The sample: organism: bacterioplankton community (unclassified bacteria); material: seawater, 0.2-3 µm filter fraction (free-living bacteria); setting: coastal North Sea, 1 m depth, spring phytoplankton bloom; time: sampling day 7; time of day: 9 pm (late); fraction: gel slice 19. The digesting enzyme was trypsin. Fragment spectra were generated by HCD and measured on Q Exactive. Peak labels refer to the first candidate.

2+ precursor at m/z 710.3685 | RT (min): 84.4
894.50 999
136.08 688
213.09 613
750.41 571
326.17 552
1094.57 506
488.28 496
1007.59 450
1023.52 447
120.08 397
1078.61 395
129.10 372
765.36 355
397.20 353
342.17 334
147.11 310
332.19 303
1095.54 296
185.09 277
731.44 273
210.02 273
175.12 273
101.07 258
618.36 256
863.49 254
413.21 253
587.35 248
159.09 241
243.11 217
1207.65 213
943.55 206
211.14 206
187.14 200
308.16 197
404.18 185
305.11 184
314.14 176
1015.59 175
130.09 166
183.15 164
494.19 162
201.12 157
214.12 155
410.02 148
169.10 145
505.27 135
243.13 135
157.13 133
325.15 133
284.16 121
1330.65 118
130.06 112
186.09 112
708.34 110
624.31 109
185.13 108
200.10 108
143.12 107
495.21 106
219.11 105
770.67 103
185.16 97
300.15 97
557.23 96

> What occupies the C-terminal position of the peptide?
Lysine, written K.

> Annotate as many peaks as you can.
101.07 [imm Q], 129.10 [y1-H2O], 130.09 [y1-NH3], 136.08 [imm Y], 147.11 [y1], 185.09 [a2], 213.09 [b2], 308.16 [b3-H2O], 326.17 [b3], 332.19 [y3], 397.20 [b4], 488.28 [y5], 557.23 [b5], 587.35 [y6], 750.41 [y7], 863.49 [y8], 1023.52 [y9], 1094.57 [y10], 1207.65 [y11]

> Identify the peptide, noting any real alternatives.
{"DPLAC[+57.0215]IYVGVGQK": "confident, 99%"}
Likely interfering peptide: VNQAIYLLTTGAR, 2+, precursor 710.40. Ions: 175.12 [y1], 214.12 [b2], 342.17 [b3], 413.21 [b4], 505.27 [y5], 618.36 [y6], 731.44 [y7], 894.50 [y8], 1007.59 [y9], 1078.61 [y10]